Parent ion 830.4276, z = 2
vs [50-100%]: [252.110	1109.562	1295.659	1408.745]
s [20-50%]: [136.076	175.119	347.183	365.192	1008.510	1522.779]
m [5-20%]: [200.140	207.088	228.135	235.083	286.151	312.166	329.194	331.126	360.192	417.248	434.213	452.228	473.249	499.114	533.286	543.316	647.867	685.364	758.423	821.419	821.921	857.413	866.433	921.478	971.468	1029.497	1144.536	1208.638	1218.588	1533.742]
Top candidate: HNISVTSYATLGSPGR 0.99
PTMs: none | Chemical formula: C71H114N22O24 | Theoretical neutral mass: 1658.8376 Da | Share of listed intensity explained: 76% | Bond coverage: 11 of 15 | Neutral mass: 1658.841 Da
Labelled peaks: 136.08 = immonium Y, 175.12 = y1, 200.14 = internal NI-CO, 228.14 = internal NI, 235.08 = b2-NH3, 252.11 = b2, 312.17 = y3-NH3, 329.19 = y3, 347.18 = b3-H2O, 365.19 = b3, 434.21 = b4-H2O, 452.23 = b4, 473.25 = y5, 533.29 = b5-H2O, 758.42 = y8, 821.42 = parent-H2O(2+), 821.92 = parent-NH3(2+), 921.48 = y9, 1008.51 = y10, 1109.56 = y11, 1208.64 = y12, 1295.66 = y13, 1408.75 = y14, 1522.78 = y15

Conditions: Enzymatic digestion was performed using trypsin. The data were collected using HCD fragmentation.